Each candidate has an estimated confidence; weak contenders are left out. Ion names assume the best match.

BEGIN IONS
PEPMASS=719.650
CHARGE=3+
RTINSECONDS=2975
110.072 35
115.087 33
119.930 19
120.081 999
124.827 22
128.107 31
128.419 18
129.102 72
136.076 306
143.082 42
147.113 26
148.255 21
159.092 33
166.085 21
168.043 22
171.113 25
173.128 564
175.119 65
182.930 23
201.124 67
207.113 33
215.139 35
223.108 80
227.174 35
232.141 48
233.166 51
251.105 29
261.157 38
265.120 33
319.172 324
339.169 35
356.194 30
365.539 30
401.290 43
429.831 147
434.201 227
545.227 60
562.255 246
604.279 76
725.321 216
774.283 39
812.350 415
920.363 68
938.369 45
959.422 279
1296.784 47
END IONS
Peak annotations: 120.081 imm(F), 136.076 imm(Y), 173.128 a2, 175.119 y1, 201.124 b2, 232.141 y2, 319.172 y3, 434.201 y4, 545.227 y5-NH3, 562.255 y5, 725.321 y6, 812.350 y7, 920.363 b9-H2O, 938.369 b9, 959.422 y8
Sequence: TVTDDDYAGFLFSYQDSGR - 99%
PTMs: none
Formula: C95H133N23O35
Theoretical neutral mass: 2155.9334 Da
Share of listed intensity explained: 76%
Bonds covered: 10 of 18
From protein: Thrombospondin-3 (THBS3, P49746)
Protein positions: 785-803
Protein's organism: Homo sapiens

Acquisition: The sample under study is from Homo sapiens. Fragmentation type: HCD.